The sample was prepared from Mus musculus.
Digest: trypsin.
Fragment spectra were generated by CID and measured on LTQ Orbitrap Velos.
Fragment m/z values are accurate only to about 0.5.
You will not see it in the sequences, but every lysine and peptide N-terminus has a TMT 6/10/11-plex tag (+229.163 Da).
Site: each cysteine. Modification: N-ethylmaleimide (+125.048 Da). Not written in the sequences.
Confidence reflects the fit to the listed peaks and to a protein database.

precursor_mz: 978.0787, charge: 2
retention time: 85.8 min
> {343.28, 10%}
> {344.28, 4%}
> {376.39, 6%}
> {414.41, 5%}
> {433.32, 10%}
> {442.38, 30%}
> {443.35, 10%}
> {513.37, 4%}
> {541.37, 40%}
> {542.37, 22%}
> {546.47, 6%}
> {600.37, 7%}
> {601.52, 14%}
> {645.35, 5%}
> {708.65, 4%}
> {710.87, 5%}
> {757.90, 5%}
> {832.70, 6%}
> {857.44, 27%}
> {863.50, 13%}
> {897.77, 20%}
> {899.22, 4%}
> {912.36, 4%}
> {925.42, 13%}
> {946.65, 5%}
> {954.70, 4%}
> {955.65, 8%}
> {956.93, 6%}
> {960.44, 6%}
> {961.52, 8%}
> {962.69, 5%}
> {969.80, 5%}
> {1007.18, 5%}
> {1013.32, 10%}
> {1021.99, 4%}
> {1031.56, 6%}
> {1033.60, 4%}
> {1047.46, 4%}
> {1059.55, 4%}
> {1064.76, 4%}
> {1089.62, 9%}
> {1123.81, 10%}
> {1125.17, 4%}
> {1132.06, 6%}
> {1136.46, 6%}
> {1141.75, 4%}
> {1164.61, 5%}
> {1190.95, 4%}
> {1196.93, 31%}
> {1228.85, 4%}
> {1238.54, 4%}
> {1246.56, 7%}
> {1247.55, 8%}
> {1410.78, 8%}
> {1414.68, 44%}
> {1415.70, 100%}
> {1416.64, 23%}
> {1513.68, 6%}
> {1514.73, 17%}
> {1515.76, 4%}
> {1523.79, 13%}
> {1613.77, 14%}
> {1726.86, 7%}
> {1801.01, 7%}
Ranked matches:
  LVVPASQCGSLIGK: 0.99
Modified residues: only the fixed ones
Calculated mass: 1954.1327 Da
Cleavages seen: 8 of 13
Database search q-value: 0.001
Assignments: b1 (343.28) | y1 (376.39) | a2 (414.41) | y2 (433.32) | b2 (442.38) | b2+i (443.35) | a3 (513.37) | b3 (541.37) | y3 (546.47) | y7 (1031.56) | y8-H2O (1141.75) | y9 (1246.56) | y11 (1414.68)